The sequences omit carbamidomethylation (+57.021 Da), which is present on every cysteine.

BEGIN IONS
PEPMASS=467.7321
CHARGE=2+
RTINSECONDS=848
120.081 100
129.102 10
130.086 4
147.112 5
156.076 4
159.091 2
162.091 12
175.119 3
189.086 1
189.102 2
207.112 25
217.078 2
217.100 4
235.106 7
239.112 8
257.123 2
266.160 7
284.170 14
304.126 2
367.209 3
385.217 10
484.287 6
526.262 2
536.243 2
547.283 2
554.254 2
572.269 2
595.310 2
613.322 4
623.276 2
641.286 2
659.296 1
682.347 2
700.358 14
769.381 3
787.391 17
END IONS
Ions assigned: 120.081 Imm-F, 129.102 y1-H2O, 130.086 y1-NH3, 147.112 y1, 207.112 a2, 235.106 b2, 239.112 internal-TH, 266.160 y2-H2O, 284.170 y2, 304.126 b3-H2O, 367.209 y3-H2O, 385.217 y3, 484.287 y4, 613.322 y5, 682.347 y6-H2O, 700.358 y6, 769.381 y7-H2O, 787.391 y7
Putative peptide: FSSEVTHK [confident, 99%]
Modifications: none; Molecular formula: C41H63N11O14; Mass error: -6.4 ppm; Matched intensity: 83%; Bond coverage: 7 of 7; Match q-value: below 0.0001; Species: Mus musculus; Precursor neutral mass: 933.450 Da; Stretches of unproven order: none

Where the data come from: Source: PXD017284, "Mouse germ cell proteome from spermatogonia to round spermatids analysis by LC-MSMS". The sample originates from Mus musculus. The sample: material: male germ cells; fraction: fraction 1. The protein sample was treated with trypsin for digestion. Acquired on Q Exactive HF with HCD.